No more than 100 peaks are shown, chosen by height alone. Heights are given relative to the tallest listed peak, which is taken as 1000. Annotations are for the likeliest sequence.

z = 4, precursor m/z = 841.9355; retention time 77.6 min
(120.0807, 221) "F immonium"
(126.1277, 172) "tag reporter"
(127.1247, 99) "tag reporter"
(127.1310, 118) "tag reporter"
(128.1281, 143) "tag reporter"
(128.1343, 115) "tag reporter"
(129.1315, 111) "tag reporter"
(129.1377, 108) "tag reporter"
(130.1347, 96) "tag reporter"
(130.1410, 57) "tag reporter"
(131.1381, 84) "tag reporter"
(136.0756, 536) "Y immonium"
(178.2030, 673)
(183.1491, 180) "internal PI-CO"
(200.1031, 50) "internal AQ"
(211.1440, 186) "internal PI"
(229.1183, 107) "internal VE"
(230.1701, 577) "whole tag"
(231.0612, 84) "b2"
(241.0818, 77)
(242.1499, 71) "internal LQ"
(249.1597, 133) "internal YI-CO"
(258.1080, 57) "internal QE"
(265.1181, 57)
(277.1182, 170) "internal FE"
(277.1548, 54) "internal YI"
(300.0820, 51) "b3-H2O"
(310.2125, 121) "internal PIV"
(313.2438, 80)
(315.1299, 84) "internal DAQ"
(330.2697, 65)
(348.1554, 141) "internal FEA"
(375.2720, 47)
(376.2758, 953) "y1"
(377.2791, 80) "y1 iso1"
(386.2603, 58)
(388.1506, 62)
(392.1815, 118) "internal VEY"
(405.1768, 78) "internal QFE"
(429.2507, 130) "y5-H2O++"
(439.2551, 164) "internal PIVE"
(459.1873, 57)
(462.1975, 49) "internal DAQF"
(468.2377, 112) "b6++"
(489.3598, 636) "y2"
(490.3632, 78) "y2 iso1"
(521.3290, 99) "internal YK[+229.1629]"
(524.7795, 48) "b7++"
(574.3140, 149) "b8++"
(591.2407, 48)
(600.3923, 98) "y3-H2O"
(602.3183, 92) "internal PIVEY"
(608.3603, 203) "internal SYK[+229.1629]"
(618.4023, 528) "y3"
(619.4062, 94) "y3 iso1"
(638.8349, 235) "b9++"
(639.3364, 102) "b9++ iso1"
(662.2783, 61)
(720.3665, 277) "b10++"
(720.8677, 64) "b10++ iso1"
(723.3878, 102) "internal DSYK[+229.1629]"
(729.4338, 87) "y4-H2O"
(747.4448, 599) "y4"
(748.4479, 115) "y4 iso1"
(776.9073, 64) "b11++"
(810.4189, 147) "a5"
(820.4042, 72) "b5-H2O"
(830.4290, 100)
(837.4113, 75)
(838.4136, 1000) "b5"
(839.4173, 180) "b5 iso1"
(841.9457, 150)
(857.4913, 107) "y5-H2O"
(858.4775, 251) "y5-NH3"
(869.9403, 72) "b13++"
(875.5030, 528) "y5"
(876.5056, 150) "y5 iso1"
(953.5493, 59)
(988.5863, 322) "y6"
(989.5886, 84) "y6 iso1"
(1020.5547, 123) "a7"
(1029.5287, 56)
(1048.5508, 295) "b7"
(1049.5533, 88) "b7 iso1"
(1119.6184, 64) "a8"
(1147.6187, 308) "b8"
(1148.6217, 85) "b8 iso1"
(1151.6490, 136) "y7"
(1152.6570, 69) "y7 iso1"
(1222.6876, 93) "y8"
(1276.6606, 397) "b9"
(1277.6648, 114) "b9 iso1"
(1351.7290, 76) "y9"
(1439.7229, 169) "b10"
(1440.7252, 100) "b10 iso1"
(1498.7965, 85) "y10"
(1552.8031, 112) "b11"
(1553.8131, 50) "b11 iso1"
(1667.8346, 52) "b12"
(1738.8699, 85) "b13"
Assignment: DDSYK[+229.1629]PIVEYIDAQFEAYLQEELK[+229.1629]
ID confidence: high, 99%
Next best: none close
Elemental formula: C149[13C]8H236N30[15N]2O49 | Precursor mass error: -1.2 ppm | Share of listed intensity explained: 89% | Backbone bonds with an ion: 20 of 23 | Source protein: Septin-11 (Septin11, Q8C1B7) | Position in protein: 111-134 | Species: Mus musculus | Precursor neutral mass: 3363.713 Da

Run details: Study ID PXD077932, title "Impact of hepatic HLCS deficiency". The sample is from Mus musculus. Conditions of this sample: run type: fraction series; material: liver; genotype: Hlcs floxed; time: 24 h fasted; tmt mix: eGFP-injected control and iCre-injected Hlcs liver knockout; fraction: 1. Proteolysis: trypsin. The measurements used Orbitrap Fusion Lumos as the mass spectrometer and HCD for fragmentation.